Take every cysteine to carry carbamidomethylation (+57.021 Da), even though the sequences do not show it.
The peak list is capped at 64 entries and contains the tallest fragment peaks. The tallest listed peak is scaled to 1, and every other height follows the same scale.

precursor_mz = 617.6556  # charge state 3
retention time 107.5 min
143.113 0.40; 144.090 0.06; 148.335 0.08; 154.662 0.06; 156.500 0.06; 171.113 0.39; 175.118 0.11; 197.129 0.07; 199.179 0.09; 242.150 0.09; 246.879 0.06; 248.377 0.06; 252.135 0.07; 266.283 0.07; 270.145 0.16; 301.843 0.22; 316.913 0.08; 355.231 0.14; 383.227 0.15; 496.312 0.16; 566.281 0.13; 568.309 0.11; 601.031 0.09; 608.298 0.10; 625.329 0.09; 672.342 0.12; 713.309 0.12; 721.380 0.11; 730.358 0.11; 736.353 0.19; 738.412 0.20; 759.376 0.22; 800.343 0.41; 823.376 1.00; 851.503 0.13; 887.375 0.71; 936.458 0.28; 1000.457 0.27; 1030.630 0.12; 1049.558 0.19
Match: GLANPTALLLSSM[Oxidation]MM[Oxidation]LR
P(correct): 55%
Alternative assignments: GLANPTALLLSSM[Oxidation]M[Oxidation]MLR (confidence 35%); GLANPTALLLSSMM[Oxidation]M[Oxidation]LR (confidence 5%)
Source protein: Isocitrate dehydrogenase [NAD] subunit 2, mitochondrial (SMACR_00855, A0A8S9A8N9)
Position in protein: 317-333
Precursor neutral mass: 1849.945 Da
What each peak is under the best match: b2 (171.113), y1 (175.118), b3 (242.150), PTA-H2O internal (252.135), PTA internal (270.145), PTAL internal (383.227), PTALL internal (496.312), y4 (566.281), b7-NH3 (608.298), b7 (625.329), y5 (713.309), b8-NH3 (721.380), b8 (738.412), y6 (800.343), y7-CH4SO (823.376), b9 (851.503), y7 (887.375), y8-CH4SO (936.458), y8 (1000.457)

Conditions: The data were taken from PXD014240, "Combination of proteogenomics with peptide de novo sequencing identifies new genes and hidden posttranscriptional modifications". The sample is from Sordaria macrospora. Recorded for this sample: strain: R19027 (wild type); genotype: wild type; genome: PRJNA391581; material: mycelium; time: 7 days; medium: BMM liquid medium; method: trypsin digestion, pH 8. The digest was prepared with trypsin.